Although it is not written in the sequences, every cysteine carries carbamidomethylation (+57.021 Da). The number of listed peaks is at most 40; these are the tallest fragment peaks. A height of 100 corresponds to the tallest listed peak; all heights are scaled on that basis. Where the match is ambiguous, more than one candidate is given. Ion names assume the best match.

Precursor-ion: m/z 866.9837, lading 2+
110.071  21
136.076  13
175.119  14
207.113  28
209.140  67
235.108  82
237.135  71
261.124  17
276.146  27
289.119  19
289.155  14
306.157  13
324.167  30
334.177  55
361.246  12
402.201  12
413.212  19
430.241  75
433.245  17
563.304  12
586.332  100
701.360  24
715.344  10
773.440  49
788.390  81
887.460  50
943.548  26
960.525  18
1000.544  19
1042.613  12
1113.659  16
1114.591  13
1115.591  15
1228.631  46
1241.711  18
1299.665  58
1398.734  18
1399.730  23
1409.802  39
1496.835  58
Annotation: 361.246 is y3 +TLK, 563.304 is y5 +SD, 773.440 is y7 +PL, 943.548 is y9 +GL, 1042.613 is y10 +V, 1113.659 is y11 +A, 1241.711 is y13 +GA, 1409.802 is y15 +PA, 1496.835 is y16 +S, 237.135 is b2 +HV, 324.167 is b3 +S, 960.525 is b11, 306.157 is b3-18, 209.140 is a2, 110.071 is imm. H
Candidate: HVSPAGAAVGLPLSDTLK
Est. probability: 99%
Modifications: none
Molecular formula: C77H129N21O24
Calculated mass: 1731.9519 Da
Mass error: +0.5 ppm
Bonds covered: 9 of 17
Measured neutral mass: 1731.953 Da
Order not shown by the fragments: H1-V2, P4-A5, G6-A7, G10-L11, P12-L13, S14-D15, T16-K18

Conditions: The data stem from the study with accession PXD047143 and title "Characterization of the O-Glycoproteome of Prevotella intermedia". Taxon: Prevotella intermedia ATCC 25611 = DSM 20706. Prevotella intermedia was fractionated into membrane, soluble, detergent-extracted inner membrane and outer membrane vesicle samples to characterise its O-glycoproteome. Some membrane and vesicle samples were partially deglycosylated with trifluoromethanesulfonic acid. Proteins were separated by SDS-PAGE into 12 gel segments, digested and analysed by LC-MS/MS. Sample details: strain: ATCC 25611. The sample was digested using trypsin. The instrument was Orbitrap Fusion Lumos.